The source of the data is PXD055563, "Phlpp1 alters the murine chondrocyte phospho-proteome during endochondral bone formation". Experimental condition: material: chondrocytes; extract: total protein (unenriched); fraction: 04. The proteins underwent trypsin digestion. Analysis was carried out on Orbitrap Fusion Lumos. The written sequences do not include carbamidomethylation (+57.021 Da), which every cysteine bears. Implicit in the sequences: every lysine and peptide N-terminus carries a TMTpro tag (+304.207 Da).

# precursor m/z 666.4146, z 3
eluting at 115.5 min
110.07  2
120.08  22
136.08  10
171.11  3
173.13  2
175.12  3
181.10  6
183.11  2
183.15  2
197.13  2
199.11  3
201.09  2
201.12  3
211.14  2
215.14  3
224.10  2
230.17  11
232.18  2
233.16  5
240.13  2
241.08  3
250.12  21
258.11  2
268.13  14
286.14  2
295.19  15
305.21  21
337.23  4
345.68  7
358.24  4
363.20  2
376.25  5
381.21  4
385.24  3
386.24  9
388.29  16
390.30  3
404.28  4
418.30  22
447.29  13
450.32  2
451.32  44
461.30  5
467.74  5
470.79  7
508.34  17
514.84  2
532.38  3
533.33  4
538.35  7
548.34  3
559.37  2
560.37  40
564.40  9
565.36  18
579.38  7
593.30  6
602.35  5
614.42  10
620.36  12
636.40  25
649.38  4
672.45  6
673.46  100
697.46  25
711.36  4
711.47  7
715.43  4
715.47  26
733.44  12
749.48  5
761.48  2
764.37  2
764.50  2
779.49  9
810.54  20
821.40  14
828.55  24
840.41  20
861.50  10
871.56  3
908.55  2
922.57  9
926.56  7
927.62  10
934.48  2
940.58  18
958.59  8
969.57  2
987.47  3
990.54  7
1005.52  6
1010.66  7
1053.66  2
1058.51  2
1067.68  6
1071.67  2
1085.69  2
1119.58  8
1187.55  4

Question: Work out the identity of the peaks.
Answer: 451.32 is y1; 508.34 is y2; 579.38 is y3; 636.40 is y4; 749.48 is y5; 969.57 is y7; 418.30 is b1; 614.42 is b3; 715.47 is b4; 828.55 is b5; 927.62 is b6; 1085.69 is b8; 697.46 is b4-H2O; 810.54 is b5-H2O; 1010.66 is b7-H2O; 1067.68 is b8-H2O; 390.30 is a1; 136.08 is imm. Y; 305.21 is intact tag

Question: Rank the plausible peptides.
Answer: IPVTIVTGYLGAGK, 99%
Likely co-fragmented peptide: AAILPTSIFLTNK [z=3] - 447.29 is b2; 560.37 is b3; 565.36 is y2; 673.46 is b4; 779.49 is y4; 871.56 is b6; 926.56 is y5; 958.59 is b7; 1071.67 is b8